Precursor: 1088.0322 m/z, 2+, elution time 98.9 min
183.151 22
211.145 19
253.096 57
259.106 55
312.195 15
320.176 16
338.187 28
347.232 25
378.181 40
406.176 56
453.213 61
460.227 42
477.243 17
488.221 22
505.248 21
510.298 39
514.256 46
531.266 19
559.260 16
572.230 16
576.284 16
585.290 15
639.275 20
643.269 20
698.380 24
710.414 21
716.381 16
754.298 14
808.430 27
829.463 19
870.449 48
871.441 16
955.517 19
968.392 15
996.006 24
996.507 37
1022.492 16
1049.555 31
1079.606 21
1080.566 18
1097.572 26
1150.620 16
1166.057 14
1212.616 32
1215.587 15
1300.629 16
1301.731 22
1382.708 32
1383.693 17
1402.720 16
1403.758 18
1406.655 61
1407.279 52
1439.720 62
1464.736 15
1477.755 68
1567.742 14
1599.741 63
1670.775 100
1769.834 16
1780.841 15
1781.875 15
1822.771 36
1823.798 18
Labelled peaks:
y3+ +SLK 347.232
y4+ +Y 510.298
y6+ +SI 710.414
y7+ +C[Carbamidomethyl] 870.449
y9+ +NI 1097.572
y10+ +D 1212.616
y12+ +GL 1382.708
y13+ +G 1439.720
y14+ +C[Carbamidomethyl] 1599.741
b3+ +SGN 259.106
b4+ +F 406.176
b5+ +V 505.248
b6+ +A 576.284
y9-NH3+ 1080.566
b5-NH3+ 488.221
b6-NH3+ 559.260
a4+ 378.181
Best match: SGNFVAC[Carbamidomethyl]GGLDNIC[Carbamidomethyl]SIYSLK
Confidence: 99%
Modified residues: carbamidomethylation on C7 and carbamidomethylation on C14
Formula: C93H147N25O31S2
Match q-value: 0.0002
Measured neutral mass: 2174.050 Da
Termini: one end was not made by the enzyme

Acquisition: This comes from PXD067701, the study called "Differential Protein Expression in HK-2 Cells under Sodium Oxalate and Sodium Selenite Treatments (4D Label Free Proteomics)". The sample was obtained from Homo sapiens. Recorded for this sample: strain: HK-2; material: cells; treatment: sodium oxalate. Proteins were digested with trypsin. Setup: Q Exactive, HCD.